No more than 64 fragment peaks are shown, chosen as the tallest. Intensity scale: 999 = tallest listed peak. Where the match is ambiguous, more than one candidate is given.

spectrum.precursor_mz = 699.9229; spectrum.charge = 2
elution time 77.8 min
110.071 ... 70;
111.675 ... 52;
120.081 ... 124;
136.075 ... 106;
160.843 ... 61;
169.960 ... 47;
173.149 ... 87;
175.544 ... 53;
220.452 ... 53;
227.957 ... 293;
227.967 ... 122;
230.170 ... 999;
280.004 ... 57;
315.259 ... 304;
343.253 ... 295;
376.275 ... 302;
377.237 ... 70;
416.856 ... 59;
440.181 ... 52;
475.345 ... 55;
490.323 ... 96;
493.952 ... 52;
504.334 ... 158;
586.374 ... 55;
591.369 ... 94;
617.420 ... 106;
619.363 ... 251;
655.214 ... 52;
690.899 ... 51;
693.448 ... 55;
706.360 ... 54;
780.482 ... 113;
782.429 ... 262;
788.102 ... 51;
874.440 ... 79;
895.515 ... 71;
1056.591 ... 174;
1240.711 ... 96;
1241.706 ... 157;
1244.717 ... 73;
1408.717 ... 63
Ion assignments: y1 +K(+229.16) at 376.275, y2 +Q at 504.334, y3 +I at 617.420, y4 +Y at 780.482, y6 +FE at 1056.591, b1 +(+229.16)-I at 343.253, b2 +F at 490.323, b3 +E at 619.363, b4 +Y at 782.429, b5 +I at 895.515, a1 at 315.259, a3 at 591.369, FEY internal at 440.181, imm. F at 120.081, imm. Y at 136.075, whole tag at 230.170
Call: (+229.16)-IFEYIQK(+229.16)
Probability: 0.99
Also possible: none close
Mods: a TMT 6/10/11-plex tag on the N-terminus and a TMT 6/10/11-plex tag on K7 | Theoretical neutral mass: 1397.8324 Da | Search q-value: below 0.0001 | Neutral mass: 1397.831 Da

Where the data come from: The sample is from Drosophila melanogaster. Recorded for this sample: material: embryos; time: 18-24 h after egg laying; extract: anti-HA immunoprecipitation; mixed conditions: BRWD3-HA IP and Oregon-R control IP, 3 replicates each. Proteins were digested with trypsin. Setup: Orbitrap Fusion, HCD.